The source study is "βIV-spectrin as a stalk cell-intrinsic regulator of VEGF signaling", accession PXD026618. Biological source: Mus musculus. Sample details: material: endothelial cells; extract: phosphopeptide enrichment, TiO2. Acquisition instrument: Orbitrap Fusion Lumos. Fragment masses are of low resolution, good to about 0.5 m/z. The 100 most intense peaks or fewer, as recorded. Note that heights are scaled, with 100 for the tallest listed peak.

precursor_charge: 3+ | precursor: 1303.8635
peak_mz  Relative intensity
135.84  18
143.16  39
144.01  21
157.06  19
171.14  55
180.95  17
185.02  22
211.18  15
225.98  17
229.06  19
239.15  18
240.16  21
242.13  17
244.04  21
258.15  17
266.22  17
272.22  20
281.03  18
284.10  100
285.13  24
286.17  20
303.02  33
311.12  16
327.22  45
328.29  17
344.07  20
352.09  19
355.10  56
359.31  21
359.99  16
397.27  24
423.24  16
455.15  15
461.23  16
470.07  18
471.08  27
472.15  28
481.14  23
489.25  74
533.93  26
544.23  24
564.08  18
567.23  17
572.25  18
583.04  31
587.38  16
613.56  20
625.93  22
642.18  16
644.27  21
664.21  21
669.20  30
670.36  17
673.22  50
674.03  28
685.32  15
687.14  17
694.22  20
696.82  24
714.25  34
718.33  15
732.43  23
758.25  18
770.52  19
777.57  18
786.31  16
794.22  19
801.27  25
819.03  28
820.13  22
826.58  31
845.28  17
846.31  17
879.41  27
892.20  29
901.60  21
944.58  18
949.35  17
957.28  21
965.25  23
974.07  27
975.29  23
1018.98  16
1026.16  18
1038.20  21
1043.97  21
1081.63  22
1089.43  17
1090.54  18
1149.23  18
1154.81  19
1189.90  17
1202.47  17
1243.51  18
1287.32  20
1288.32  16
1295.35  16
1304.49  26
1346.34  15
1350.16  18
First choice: no reliable match
Observed mass: 3908.569 Da